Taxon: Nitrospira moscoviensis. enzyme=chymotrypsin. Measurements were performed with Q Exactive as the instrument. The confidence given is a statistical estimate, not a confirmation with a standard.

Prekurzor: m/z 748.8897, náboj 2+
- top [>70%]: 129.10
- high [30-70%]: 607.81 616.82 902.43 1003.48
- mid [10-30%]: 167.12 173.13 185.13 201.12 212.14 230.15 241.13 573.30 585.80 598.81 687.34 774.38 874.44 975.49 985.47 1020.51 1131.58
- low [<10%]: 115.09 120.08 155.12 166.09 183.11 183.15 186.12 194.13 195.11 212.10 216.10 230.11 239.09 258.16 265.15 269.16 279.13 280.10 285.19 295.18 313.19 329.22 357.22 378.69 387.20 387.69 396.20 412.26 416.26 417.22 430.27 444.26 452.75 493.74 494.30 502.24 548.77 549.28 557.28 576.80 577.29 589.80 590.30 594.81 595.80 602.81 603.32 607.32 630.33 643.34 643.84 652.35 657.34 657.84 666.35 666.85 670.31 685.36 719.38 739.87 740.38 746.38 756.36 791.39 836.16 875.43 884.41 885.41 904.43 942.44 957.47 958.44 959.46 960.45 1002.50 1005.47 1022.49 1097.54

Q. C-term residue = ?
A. F (phenylalanine).

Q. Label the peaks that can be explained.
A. y1 = 166.09, y2 = 265.15, y4 = 494.30, y10^2+ = 576.80, b2 = 258.16, b4 = 444.26, b5 = 573.30, b6 = 687.34, b7 = 774.38, b7^2+ = 387.69, b8 = 902.43, b9 = 1003.48, b9^2+ = 502.24, b10 = 1131.58, b11^2+ = 616.82, b12^2+ = 666.35, b2-NH3 = 241.13, b6-NH3 = 670.31, b7-H2O^2+ = 378.69, b8-NH3 = 885.41, b9-H2O = 985.47, b9-NH3^2+ = 493.74, b10-H2O^2+ = 557.28, b11-H2O^2+ = 607.81, b12-H2O^2+ = 657.34, b12-NH3^2+ = 657.84, a4 = 416.26, a7 = 746.38, a8 = 874.44, a9 = 975.49, precursor-NH3^2+ = 740.38, int KTV = 329.22, int TKTV = 430.27, imm(F) = 120.08, b12^2+ M+1 = 666.85

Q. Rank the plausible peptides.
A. TRSVENSQTKTVF
Probability correct: 99%
Close rivals: -

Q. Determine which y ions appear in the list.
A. y1, y2, y4 and y10.

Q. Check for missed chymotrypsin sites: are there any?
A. No site was missed.